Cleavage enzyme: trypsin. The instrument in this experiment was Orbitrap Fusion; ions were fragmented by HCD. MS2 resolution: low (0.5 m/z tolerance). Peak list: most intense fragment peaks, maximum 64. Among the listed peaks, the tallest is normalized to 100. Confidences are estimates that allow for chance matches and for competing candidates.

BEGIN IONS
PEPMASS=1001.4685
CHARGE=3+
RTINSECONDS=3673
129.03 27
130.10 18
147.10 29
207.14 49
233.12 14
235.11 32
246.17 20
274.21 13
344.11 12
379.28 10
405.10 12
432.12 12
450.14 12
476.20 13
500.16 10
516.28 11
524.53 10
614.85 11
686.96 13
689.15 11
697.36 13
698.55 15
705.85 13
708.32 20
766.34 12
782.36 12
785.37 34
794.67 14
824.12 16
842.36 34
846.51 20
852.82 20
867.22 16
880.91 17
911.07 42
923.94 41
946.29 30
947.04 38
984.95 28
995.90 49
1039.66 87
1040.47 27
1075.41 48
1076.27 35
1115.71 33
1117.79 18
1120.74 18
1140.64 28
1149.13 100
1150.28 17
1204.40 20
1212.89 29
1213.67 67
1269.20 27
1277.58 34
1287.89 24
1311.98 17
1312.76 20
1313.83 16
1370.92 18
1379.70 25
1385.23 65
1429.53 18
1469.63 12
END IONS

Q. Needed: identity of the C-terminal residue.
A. K, lysine.

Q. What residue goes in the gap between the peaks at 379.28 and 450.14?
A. Peak-to-peak difference 70.86; matches alanine (A), residue mass 71.04.

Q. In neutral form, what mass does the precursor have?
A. From (m/z − 1.00728) × 3 we get 3001.384 Da.

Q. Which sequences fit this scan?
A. SFGSAQEFAWAHDSSEYAIRESNSVVK
Probability correct: 99%
Alternative assignments: none

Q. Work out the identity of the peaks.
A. y1 (147.10), y2 (246.17), y9 2+ (516.28), y14 2+ (785.37), y15 2+ (842.36), y16 2+ (911.07), y17 2+ (946.29), y18 2+ (1039.66), y19 2+ (1075.41), y20 3+ (766.34), y21 2+ (1212.89), y22 2+ (1277.58), y23 2+ (1312.76), b2 (235.11), b4 (379.28), b5 (450.14), y1-H2O (129.03), a2 (207.14), y4 or b5-H2O (432.12), precursor-H2O 3+ (995.90)

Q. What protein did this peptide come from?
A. Coatomer subunit beta' (copb2.S, Q7ZTR0), residues 387 to 413; number of other genes with the same peptide: 1.

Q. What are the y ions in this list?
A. y1, y2, y9, y14, y15, y16, y17, y18, y19, y20, y21, y22 and y23.

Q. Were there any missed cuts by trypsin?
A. 1, after R20.

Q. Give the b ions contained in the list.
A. b2, b4 and b5.